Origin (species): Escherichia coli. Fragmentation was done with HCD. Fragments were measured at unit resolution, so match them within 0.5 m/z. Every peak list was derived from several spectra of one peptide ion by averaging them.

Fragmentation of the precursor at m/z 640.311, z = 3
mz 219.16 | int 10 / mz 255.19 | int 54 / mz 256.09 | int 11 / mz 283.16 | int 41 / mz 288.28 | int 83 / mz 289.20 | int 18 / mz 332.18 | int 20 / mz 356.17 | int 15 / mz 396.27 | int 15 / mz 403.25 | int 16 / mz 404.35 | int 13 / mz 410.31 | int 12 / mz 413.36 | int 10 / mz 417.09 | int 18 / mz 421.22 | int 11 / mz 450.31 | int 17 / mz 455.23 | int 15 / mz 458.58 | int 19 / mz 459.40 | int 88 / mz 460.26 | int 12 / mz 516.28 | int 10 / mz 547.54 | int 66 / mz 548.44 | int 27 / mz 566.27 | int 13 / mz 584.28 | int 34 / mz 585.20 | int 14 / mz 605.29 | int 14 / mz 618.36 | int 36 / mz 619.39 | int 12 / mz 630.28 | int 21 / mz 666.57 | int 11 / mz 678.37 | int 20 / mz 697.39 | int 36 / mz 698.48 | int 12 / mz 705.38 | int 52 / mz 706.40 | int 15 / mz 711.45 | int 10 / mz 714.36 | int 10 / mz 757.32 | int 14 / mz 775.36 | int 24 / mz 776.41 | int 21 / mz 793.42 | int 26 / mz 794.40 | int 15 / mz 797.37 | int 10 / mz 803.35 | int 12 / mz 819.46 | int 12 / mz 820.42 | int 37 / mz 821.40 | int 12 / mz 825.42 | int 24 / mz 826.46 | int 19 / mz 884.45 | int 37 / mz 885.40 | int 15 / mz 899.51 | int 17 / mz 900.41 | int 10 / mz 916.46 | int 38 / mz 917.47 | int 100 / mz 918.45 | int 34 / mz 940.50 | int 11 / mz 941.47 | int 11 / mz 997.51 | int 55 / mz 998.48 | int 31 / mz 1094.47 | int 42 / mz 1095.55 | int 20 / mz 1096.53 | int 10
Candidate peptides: {"AIM(+15.99)ASDLGLNPN(+0.98)SAGSDIR": "90%", "AIM(+15.99)ASDLGLN(+0.98)PNSAGSDIR": "5%"}
The fragments leave the site open.
Modifications: oxidation on M3 and deamidation on N12
Backbone bonds with an ion: 9 of 18
Taxon: Escherichia coli
Residues whose order the peaks leave open: A1-M3, A4-D6, L7-G8, A14-D17, I18-R19
Annotation, assuming the first: 288.28 (y2), 332.18 (b3), 403.25 (y3 or b4), 459.40 (y9++), 516.28 (y10++), 605.29 (b6), 618.36 (y6), 619.39 (y6 iso1), 705.38 (y7), 706.40 (y7 iso1), 775.36 (b8), 803.35 (y8-NH3), 820.42 (y8), 821.40 (y8 iso1), 917.47 (y9), 918.45 (y9 iso1)